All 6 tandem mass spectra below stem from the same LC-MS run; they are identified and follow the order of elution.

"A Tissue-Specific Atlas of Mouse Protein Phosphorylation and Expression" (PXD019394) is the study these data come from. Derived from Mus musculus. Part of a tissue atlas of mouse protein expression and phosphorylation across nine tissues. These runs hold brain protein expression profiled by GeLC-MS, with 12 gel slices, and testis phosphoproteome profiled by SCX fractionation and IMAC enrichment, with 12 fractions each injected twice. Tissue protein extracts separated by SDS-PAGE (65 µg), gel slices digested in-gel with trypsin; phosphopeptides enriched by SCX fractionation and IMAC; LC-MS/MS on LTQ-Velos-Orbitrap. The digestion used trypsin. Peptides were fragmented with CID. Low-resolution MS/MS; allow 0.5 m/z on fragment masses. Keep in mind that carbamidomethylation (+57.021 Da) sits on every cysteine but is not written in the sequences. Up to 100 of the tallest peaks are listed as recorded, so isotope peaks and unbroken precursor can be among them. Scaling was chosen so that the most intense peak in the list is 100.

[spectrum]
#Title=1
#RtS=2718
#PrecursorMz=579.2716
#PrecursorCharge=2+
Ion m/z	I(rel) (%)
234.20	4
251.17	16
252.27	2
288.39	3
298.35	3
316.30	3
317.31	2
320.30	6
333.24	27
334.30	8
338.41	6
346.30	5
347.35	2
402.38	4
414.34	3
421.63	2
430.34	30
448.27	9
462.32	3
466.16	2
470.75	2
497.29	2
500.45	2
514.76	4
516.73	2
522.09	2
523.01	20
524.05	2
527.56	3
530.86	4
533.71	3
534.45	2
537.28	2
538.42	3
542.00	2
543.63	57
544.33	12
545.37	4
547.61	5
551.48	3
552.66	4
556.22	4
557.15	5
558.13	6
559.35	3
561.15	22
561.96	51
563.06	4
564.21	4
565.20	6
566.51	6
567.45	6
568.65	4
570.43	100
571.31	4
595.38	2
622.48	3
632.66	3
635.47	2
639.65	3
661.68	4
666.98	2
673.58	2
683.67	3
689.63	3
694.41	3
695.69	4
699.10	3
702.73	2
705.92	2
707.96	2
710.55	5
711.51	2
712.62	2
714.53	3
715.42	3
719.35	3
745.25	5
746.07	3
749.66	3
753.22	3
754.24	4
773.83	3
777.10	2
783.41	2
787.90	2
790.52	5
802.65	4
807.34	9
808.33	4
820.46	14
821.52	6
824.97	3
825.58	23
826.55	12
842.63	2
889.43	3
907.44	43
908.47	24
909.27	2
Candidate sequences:
1) LHSWADDWK [near certain, 99%]
PTMs: none; Calculated mass: 1156.5302 Da; Precursor error: -1.3 ppm; Share of listed intensity explained: 46%; Species: Mus musculus
Peak identities: b2 at 251.17 | b3-H2O at 320.30 | y2 at 333.24 | y3-H2O at 430.34 | y3 at 448.27 | y8++ at 523.01 | precursor-H2O++ at 570.43 | b5 at 595.38 | b7-H2O at 807.34 | b7-H2O isotope at 808.33 | y6 at 820.46 | y6 isotope at 821.52 | b7 at 825.58 | b7 isotope at 826.55 | y7-H2O at 889.43 | y7 at 907.44 | y7 isotope at 908.47

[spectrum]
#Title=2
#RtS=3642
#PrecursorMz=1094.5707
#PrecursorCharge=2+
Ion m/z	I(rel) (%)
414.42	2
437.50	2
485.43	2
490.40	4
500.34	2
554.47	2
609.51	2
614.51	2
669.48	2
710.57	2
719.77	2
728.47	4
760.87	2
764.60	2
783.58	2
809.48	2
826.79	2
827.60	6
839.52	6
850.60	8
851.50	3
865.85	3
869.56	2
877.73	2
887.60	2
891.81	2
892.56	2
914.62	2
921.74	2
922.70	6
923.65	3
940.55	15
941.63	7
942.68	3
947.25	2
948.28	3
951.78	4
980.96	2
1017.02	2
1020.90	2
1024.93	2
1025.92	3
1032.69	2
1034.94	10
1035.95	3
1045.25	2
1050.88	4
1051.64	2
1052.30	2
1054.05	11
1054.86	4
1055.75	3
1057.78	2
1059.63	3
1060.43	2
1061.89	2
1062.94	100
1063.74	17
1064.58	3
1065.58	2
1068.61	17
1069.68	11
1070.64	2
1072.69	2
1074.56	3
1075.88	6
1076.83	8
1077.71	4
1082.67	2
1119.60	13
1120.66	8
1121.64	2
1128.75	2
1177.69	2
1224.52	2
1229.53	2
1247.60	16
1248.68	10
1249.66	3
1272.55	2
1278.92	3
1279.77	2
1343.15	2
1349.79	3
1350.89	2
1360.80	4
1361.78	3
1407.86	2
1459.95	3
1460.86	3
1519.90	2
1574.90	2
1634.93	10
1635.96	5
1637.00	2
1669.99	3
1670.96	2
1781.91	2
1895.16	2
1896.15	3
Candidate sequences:
1) VQTERPQPQTLQLDFLM[Oxidation]K [very likely, 90%]
PTMs: oxidation on M17; Calculated mass: 2187.1358 Da; Precursor error: -4.1 ppm; Share of listed intensity explained: 9%; Species: Mus musculus
Peak identities: y5 at 669.48 | b7 at 839.52 | y16++ at 980.96 | y11 at 1349.79 | y11 isotope at 1350.89 | y12-NH3 at 1460.86 | b13 at 1519.90 | y13 at 1574.90 | b14 at 1634.93 | b14 isotope at 1635.96 | b15 at 1781.91 | b16 at 1895.16 | b16 isotope at 1896.15

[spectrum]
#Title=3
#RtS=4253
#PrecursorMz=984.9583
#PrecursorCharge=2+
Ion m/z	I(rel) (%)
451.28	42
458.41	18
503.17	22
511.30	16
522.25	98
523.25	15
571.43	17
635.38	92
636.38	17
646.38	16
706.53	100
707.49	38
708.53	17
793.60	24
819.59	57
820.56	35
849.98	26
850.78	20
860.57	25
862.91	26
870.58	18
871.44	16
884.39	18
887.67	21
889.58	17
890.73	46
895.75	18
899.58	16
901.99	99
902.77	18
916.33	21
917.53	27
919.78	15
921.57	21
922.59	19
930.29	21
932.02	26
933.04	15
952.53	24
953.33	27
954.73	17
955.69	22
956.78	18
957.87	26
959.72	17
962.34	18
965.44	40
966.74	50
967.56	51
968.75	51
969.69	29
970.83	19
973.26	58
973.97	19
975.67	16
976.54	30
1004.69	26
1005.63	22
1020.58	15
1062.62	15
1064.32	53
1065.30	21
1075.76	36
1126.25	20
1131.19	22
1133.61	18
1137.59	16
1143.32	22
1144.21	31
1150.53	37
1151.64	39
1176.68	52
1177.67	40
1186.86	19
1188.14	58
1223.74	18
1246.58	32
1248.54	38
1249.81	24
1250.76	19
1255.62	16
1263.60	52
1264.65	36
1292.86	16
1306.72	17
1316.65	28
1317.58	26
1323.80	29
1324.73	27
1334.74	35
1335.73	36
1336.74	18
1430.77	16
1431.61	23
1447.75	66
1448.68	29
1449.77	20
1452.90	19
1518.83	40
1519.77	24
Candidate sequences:
1) DECLQFTANALALAM[Oxidation]ER [near certain, 99%]
PTMs: oxidation on M15; Calculated mass: 1967.9081 Da; Precursor error: -3.1 ppm; Share of listed intensity explained: 42%; Species: Mus musculus
Peak identities: y3 at 451.28 | y4 at 522.25 | y4 isotope at 523.25 | y5 at 635.38 | y5 isotope at 636.38 | b5 at 646.38 | y6 at 706.53 | y6 isotope at 707.49 | y7 at 819.59 | y7 isotope at 820.56 | y8 at 890.73 | b8 at 965.44 | y9 at 1004.69 | y10 at 1075.76 | b10 at 1150.53 | y11 at 1176.68 | y11 isotope at 1177.67 | b11 at 1263.60 | b11 isotope at 1264.65 | y12-NH3 or a12 at 1306.72 | b12-H2O at 1316.65 | b12-H2O isotope at 1317.58 | y12 at 1323.80 | y12 isotope at 1324.73 | b12 at 1334.74 | b12 isotope at 1335.73 | b13-NH3 at 1430.77 | b13 at 1447.75 | b13 isotope at 1448.68 | b14 at 1518.83 | b14 isotope at 1519.77

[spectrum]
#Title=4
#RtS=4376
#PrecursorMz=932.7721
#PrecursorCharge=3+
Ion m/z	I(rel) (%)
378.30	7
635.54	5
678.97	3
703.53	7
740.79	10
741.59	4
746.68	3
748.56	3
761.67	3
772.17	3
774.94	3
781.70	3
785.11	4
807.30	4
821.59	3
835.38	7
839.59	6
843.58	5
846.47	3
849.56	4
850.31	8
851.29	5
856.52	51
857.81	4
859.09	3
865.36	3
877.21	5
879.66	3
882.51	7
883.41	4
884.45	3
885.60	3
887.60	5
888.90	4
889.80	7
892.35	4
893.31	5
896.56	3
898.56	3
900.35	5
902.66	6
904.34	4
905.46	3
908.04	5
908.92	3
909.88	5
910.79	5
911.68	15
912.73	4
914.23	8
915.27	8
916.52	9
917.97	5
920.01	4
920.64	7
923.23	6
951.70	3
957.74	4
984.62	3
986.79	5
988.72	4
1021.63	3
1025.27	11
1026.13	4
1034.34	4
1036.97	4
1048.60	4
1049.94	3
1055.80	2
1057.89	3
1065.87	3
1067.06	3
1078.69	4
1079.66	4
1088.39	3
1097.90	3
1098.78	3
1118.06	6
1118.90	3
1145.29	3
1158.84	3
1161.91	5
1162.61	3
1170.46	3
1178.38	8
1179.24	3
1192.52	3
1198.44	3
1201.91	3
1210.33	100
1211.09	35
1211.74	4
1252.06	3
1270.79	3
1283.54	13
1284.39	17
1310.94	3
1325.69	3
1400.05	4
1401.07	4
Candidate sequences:
1) MVM[Oxidation]PSWFDLM[Oxidation]GLSPDAPEDEAGIKK [very likely, 85%]
2) M[Oxidation]VMPSWFDLM[Oxidation]GLSPDAPEDEAGIKK [long shot, 15%]
PTMs: oxidation on M3 and oxidation on M10; Calculated mass: 2795.2856 Da; Precursor error: +3.2 ppm; Share of listed intensity explained: 33%; Species: Mus musculus
Peak identities for the first candidate: b3 at 378.30 | b6 at 748.56 | y23-H2O+++ at 850.31 | y23+++ at 856.52 | y8 at 889.80 | y9 at 986.79 | y19++ at 1025.27 | y10 at 1057.89 | y22++ at 1210.33 | b10 at 1270.79 | y23++ at 1283.54

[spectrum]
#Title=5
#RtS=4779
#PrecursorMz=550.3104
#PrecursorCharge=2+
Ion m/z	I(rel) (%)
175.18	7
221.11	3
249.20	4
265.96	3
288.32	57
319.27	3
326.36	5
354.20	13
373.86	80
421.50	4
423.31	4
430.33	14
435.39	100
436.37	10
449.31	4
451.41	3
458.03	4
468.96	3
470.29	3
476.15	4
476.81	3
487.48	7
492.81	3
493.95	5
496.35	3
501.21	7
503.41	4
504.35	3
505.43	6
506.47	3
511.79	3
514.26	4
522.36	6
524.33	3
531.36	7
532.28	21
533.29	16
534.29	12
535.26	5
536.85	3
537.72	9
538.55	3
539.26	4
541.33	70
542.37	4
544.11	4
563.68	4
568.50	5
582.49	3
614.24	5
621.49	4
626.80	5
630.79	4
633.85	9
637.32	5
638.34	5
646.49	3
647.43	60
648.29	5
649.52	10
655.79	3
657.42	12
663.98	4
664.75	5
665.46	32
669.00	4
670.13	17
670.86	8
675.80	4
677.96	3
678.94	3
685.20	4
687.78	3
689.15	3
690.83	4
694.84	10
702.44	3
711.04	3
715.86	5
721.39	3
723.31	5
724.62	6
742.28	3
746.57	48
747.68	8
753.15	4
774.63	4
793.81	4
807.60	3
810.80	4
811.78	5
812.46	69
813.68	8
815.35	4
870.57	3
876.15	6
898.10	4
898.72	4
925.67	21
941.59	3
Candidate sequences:
1) [Gln->pyro-Glu]-QELPTLFLR [very likely, 95%]
PTMs: cyclisation to pyroglutamate on the N-terminus; Calculated mass: 1098.6073 Da; Precursor error: -1.0 ppm; Share of listed intensity explained: 60%; Species: Mus musculus
Peak identities: y1 at 175.18 | y2 at 288.32 | a3 at 326.36 | b3 at 354.20 | y6++ at 373.86 | y7++ at 430.33 | y3 at 435.39 | y3 isotope at 436.37 | b4 at 451.41 | precursor-H2O++ at 541.33 | b6-H2O at 647.43 | b6-H2O isotope at 648.29 | y5 at 649.52 | b6 at 665.46 | y6 at 746.57 | y6 isotope at 747.68 | b7 at 812.46 | b8 at 925.67

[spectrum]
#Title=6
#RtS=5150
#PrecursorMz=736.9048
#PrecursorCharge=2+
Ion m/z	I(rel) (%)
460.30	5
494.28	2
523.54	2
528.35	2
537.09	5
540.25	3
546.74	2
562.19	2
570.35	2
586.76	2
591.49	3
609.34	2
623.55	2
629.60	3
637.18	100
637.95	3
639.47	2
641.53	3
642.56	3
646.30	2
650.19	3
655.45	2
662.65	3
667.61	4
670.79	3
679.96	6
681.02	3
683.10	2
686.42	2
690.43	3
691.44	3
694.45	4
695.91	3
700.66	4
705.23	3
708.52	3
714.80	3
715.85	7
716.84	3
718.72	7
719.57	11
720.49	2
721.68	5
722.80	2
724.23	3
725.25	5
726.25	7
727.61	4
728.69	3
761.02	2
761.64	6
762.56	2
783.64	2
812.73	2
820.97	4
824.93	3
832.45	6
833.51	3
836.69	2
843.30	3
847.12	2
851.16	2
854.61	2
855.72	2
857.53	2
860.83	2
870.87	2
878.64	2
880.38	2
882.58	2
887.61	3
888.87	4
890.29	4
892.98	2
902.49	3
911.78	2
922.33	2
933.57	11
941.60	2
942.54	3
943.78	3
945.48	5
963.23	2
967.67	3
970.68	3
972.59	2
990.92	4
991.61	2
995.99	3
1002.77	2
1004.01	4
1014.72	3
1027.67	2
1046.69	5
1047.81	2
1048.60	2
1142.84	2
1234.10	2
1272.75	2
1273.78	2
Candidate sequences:
1) SLPEITAAVMEALK [near certain, 99%]
PTMs: none; Calculated mass: 1471.7956 Da; Precursor error: -0.4 ppm; Share of listed intensity explained: 34%; Species: Mus musculus
Peak identities: y4 at 460.30 | y12++ at 637.18 | y6 at 690.43 | b7-H2O at 694.45 | y8 at 832.45 | y8 isotope at 833.51 | b9 at 882.58 | y9 at 933.57 | y10 at 1046.69 | y10 isotope at 1047.81